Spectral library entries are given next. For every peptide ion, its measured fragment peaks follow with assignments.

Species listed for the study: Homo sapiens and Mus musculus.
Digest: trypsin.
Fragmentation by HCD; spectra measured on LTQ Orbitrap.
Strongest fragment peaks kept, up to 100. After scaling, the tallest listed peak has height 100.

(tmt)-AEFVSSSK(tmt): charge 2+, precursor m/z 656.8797
110.071 15
120.080 4 F immonium
136.075 2
155.125 1
158.092 4
159.133 2
173.149 5
175.118 15
175.156 3
176.159 5
176.165 2
178.348 23
186.152 6
188.159 9
188.165 2
198.075 3
200.091 2
219.148 3
223.155 4
229.129 3
229.166 2
229.186 1
230.169 100 tag ion
230.176 8
246.156 1
248.180 8
249.123 3 EF-CO internal
251.150 3
258.107 2
259.107 2 EF-H2O internal
273.212 16 a1
274.092 2
277.117 3 EF internal
290.146 2
299.159 9
301.207 21 b1
301.243 1
305.181 2
313.243 2
315.259 2
317.202 1
331.217 2
342.213 2
343.253 2
345.196 2
359.213 1
376.275 24 y1
386.260 1
402.254 18 a2
412.244 2
430.249 56 b2
463.307 13 y2
474.239 2
479.244 2
482.253 1
522.333 1
549.323 19 a3
550.339 15 y3
557.376 3
577.317 49 b3
587.323 6
592.348 1
619.360 3 y4-H2O
637.371 35 y4
647.871 3 prec-H2O^2+
648.390 8 a4
676.385 26 b4
707.376 4
719.431 2
726.380 2
728.389 2
735.423 3 a5
736.439 15 y5
745.407 4 b5-H2O
763.417 14 b5
820.458 3
822.453 4 a6
832.439 4 b6-H2O
850.450 6 b6
883.507 14 y6
909.488 2 a7
919.469 2 b7-H2O
937.483 3 b7
954.503 1
955.492 6
994.538 3 y7-H2O
998.501 2
1012.549 8 y7
1065.580 2
1083.585 9
1109.496 1
1127.607 2
1136.618 2
1137.606 4
1139.619 3
1140.615 3
1154.625 18
1155.622 24
1157.631 12
1158.628 13
Certainty: 99%

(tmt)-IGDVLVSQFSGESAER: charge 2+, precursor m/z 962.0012
110.071 7
115.086 4
116.070 4
120.081 16 F immonium
136.076 6
147.076 13
158.092 6 y1-NH3
159.076 4 SA internal
169.097 7
169.133 5
173.149 5
175.119 38 y1
175.156 3
176.159 4
178.349 38
185.092 3
185.164 3 VL-CO internal
186.153 5
187.071 4 GE internal
188.159 8
198.123 3
199.071 5 ES-H2O internal
199.107 6
201.086 3 AE internal
213.159 3 VL internal
216.097 9 SQ internal
217.082 4 ES internal
217.133 4
226.118 15
227.102 15
230.170 100 tag ion
235.107 3 FS internal
244.129 32
248.180 4
256.092 3 SGE-H2O internal
266.149 4
269.124 4
270.107 3
272.124 7 GDV internal
274.103 4 SGE internal
276.134 3 QF internal
287.134 7 y2-NH3
296.124 6
297.155 3
304.161 4 y2
313.150 8
314.134 4
315.259 19 a1
330.233 6
343.254 15 b1
358.228 12
363.166 3 SQF internal
375.198 3 y3
376.276 14
385.208 6 GDVL internal
400.275 6 b2
425.166 3
429.265 8
443.318 6
445.202 3 y4-NH3
462.230 22 y4
515.302 92 b3
530.311 4
530.350 4
558.307 24
586.368 15
614.371 33 b4
648.293 8 y6
693.375 8
699.459 8 a5
721.369 19
727.454 49 b5
735.325 6 y7
798.528 4 a6
826.523 19 b6
868.438 7
882.393 8 y8
895.543 7 b7-H2O
913.555 6 b7
930.582 4
993.423 3 y9-NH3
1010.451 5 y9
1023.601 4 b8-H2O
1041.612 6 b8
1079.472 3 y10-H2O
1097.482 19 y10
1111.525 3
1196.550 12 y11
1226.548 15
1309.634 15 y12
1390.692 6 y13-H2O
1408.701 37 y13
1523.727 4 y14
1580.750 21 y15
1693.835 5
1747.851 7
1750.852 3
1764.869 14
1767.883 7
1768.875 10
Certainty: 99%

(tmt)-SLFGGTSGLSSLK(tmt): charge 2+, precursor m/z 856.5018
110.071 10
120.081 10 F immonium
136.076 13
146.063 4
155.081 8
158.092 4
159.091 3
173.149 7
174.058 4
175.119 22
175.156 5
178.345 10
178.352 12
181.097 3
185.092 9
186.153 6
188.159 9
209.092 6
212.103 3
213.086 13
227.102 3
229.167 3
230.170 100 tag ion
248.180 7
256.092 5
270.108 11
273.212 3
274.103 3
287.191 3
289.207 16 a1
299.191 3
301.207 3
302.150 11
317.202 38 b1
325.150 3
328.198 3
335.135 3
343.254 4
344.214 3
345.224 5
353.145 12
371.156 4
373.223 4
376.276 42 y1
402.221 3
402.291 13 a2
412.275 4 b2-H2O
430.245 3
430.286 30 b2
444.293 4
458.240 4
464.177 3
473.328 3
489.360 12 y2
492.285 3
549.359 10 a3
562.318 4
563.322 5
576.391 12 y3
577.354 15 b3
631.323 4
634.376 10 b4
663.423 15 y4
691.396 10 b5
695.337 4
710.391 5
745.434 32
746.437 34
764.448 6 a6
776.507 3 y5
792.445 8 b6
808.421 3
833.529 10 y6
847.499 5 prec-H2O^2+
851.481 3 a7
874.476 3
875.482 5
879.475 6 b7
891.456 3
920.560 8 y7
936.498 15 b8
1021.593 10 a9
1037.538 4
1038.542 7
1049.583 7 b9
1078.629 6 y9
1135.649 14 y10
1136.616 6 b10
1195.631 3
1196.612 4
1197.615 5
1205.632 5 b11-H2O
1223.646 5 b11
1282.715 7 y11
1312.639 4
1395.799 3 y12
1482.829 3
1553.869 3
1554.868 13
1556.878 7
Certainty: 99%

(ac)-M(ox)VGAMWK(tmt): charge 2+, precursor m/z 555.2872
110.071 6
120.081 6
136.076 9
141.102 3
148.043 3
159.091 6 W immonium
162.058 7 a1
169.097 2
170.092 4
171.112 2
173.149 2
175.119 4
176.159 2
178.347 11
183.113 7
186.153 2
188.159 2
190.053 100 b1
200.139 8
211.107 4
211.144 6
212.103 2
218.096 3
228.134 19 VGA internal
229.064 2
229.167 2
230.170 46 tag ion
239.139 2
240.097 7
242.150 2
246.090 2
248.180 7
256.165 2
258.108 2
266.149 8
270.144 2
273.168 2
286.159 4
288.166 27
290.132 2
290.182 7
303.137 6
308.160 2
313.215 2
315.259 10
325.187 2
329.145 2
329.238 3
331.254 1
342.148 2
343.254 30
345.197 2
353.181 5 b4-CH4SO
359.174 3 VGAM internal
359.249 2 y1-NH3
372.158 5
376.276 80 y1
386.260 2
389.184 2 a4
400.275 2
407.215 4
409.230 3
414.327 5
417.180 6 b4
430.286 4
431.245 2
432.229 2
433.297 2
441.338 2
442.322 22
443.281 9
456.338 6
484.222 5 b5-CH4SO
500.232 3
505.318 3
513.359 2
514.774 3
527.411 3
544.330 2
545.327 3 y2-NH3
546.317 2
548.220 2 b5
562.354 68 y2
612.427 2
613.430 2
616.364 2
625.422 2
652.386 4
653.417 3
693.394 28 y3
703.379 2
781.426 2
790.410 8
807.436 14
818.405 3
838.496 4
894.453 3
903.494 6 y6-NH3
920.521 6 y6
931.490 2
Certainty: 90%